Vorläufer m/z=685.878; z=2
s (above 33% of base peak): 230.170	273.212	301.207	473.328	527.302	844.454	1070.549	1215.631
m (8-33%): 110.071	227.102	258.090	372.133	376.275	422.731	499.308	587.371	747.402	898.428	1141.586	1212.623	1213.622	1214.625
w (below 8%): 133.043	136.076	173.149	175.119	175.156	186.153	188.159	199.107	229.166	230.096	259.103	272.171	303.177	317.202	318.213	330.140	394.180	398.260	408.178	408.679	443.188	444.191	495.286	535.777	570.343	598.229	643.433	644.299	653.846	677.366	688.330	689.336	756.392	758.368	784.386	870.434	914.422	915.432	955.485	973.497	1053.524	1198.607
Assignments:
376.275  y1
473.328  y2
587.371  y3
747.402  y4
844.454  y5
422.731  y5(2+)
973.497  y6
1070.549  y7
535.777  y7(2+)
301.207  b1
398.260  b2
527.302  b3
784.386  b5
898.428  b6
570.343  y3-NH3
955.485  y6-H2O
1053.524  y7-NH3
273.212  a1
499.308  a3
756.392  a5
870.434  a6
677.366  prec-NH3(2+)
199.107  internal PE-CO
227.102  internal PE
230.096  internal PC(cam)-CO
258.090  internal PC(cam)
372.133  internal PC(cam)N
598.229  internal PEPC(cam)N
133.043  immonium C(cam)
230.170  whole tag
Top hit: (tmt)-APEPC(cam)NPK(tmt)
Conf.: 99%
Modifications: a TMT 6/10/11-plex tag on the N-terminus, carbamidomethylation on C5 and a TMT 6/10/11-plex tag on K8
Calculated monoisotopic mass: 1369.7430 Da
Explained intensity: 75%
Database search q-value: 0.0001
Organism: Mus musculus
Measured neutral mass: 1369.741 Da
Order not fixed by the main ion series: none

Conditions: Material from Mus musculus was analysed. Tissue-resolved proteome and N-glycoproteome atlas of adult male and female C57BL/6N mice across many tissues. Each tissue was analysed as a TMT 11-plex set of five males and five females plus a pooled reference. Sample conditions: strain: C57BL/6N; sex: male and female mixed in TMT set. Cleaved with trypsin. Fragmentation was carried out by HCD, with Orbitrap Exploris 240 as the instrument.